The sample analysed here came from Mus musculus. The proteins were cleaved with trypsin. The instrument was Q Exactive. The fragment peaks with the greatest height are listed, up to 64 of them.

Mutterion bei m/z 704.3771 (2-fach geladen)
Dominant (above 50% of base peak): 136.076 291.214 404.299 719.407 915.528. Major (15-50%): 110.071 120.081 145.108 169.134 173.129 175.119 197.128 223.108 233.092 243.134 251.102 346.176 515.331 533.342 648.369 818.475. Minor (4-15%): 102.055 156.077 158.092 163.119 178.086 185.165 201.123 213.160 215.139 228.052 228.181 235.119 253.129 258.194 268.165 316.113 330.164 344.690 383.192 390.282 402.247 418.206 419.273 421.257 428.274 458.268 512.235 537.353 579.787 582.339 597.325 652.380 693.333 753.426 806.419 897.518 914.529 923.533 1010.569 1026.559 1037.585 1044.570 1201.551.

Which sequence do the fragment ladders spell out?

The precursor is at m/z 704.3771, its charge is 2+, and its neutral mass is 1406.740 Da.

y ladder as read from the C-terminus, with water plus a proton (19.018) as the base:
y1 291.214: +272.196 = K(+144.10)
y2 404.299: +113.085 = L/I
y3 533.342: +129.043 = E
y4 648.369: +115.027 = D
y5 719.407: +71.038 = A
y6 818.475: +99.068 = V
y7 915.528: +97.053 = P
y8 1044.570: +129.042 = E
Subtracting the last y ion from MH+: 363.18 = a stretch that the mass alone does not identify

Partial sequence: (363.18 Da)EPVADELK[+144.1021]. L stands for leucine or isoleucine, which have the same mass.

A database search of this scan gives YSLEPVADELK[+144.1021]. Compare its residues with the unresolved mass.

Gap 363.18 -> YSL (363.179)
Its calculated mass is 1406.741 Da, and the precursor gives 1406.740.

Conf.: 0.99
Ions assigned: y1 at 291.214, y7 at 915.528, y5 at 719.407, Imm-Y at 136.076, y2 at 404.299, y3 at 533.342, b3-H2O at 346.176, int PV-CO at 169.134, y4 at 648.369, b2 at 251.102, b2-H2O at 233.092, a2 at 223.108, whole tag at 145.108, int PV at 197.128, y3-H2O at 515.331, int SL-CO at 173.129, y6 at 818.475, int LE at 243.134, int SL at 201.123, int PVAD at 383.192, int LE-CO at 215.139, y7 2+ at 458.268, int PVA at 268.165, int PVADE at 512.235, int SLE at 330.164, y8-H2O at 1026.559, Imm-E at 102.055, y8 at 1044.570, int ADE at 316.113, y7-H2O at 897.518